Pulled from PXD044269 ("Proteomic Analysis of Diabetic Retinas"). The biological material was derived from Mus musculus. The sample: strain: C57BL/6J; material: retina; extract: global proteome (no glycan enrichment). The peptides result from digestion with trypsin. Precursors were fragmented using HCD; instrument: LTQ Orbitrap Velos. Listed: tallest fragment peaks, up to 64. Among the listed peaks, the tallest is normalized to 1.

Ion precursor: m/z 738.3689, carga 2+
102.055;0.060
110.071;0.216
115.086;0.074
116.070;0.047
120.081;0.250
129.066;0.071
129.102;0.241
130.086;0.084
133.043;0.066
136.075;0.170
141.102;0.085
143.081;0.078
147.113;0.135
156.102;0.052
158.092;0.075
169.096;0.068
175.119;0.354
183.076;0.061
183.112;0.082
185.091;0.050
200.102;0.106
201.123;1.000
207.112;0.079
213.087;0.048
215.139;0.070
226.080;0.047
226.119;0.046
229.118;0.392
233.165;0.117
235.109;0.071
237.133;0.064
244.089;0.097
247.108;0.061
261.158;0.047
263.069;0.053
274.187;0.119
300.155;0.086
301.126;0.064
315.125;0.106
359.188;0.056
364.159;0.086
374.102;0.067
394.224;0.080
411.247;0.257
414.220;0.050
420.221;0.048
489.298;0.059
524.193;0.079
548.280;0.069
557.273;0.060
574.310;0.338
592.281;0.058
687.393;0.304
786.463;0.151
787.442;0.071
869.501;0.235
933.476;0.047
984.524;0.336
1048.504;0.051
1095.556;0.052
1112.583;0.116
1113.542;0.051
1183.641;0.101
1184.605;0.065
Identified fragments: y1 +R 175.119, y2 +V 274.187, y3 +H 411.247, y4 +Y 574.310, y5 +L 687.393, y6 +V 786.463, b2 +DI 229.118, b3 +A 300.155, y1-NH3 158.092, y3-NH3 394.224, y7-CH4SO 869.501, y8-CH4SO 984.524, y9-CH4SO 1112.583, a2 201.123, int(AQ) 200.102, int(HV) 237.133, int(DM[Oxidation]) 263.069, imm H 110.071, imm Y 136.075
Call: DIAQDM[Oxidation]VLYHVR (prob. 99%)
Error: -0.4 ppm
Organism: Mus musculus
Observed mass: 1474.723 Da